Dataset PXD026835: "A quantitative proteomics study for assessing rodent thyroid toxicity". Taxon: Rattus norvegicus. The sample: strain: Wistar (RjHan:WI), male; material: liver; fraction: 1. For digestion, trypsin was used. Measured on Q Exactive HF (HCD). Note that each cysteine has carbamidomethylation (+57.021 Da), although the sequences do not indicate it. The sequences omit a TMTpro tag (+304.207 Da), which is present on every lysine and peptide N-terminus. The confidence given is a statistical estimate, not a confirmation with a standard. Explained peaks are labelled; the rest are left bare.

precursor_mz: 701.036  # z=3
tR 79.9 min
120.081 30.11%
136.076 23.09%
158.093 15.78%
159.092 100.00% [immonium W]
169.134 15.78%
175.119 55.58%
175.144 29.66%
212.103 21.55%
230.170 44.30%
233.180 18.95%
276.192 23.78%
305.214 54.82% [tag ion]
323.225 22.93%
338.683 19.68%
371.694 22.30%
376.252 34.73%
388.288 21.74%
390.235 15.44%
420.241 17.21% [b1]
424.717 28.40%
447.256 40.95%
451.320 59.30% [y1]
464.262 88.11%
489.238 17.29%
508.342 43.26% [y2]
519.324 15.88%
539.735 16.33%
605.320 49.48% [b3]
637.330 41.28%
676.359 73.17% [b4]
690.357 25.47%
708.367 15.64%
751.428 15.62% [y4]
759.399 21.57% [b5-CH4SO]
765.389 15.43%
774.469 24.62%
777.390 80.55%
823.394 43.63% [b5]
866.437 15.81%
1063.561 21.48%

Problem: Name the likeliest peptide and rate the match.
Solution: DGQAM(ox)LWDLNEGK
Confidence in the match: very high, 99%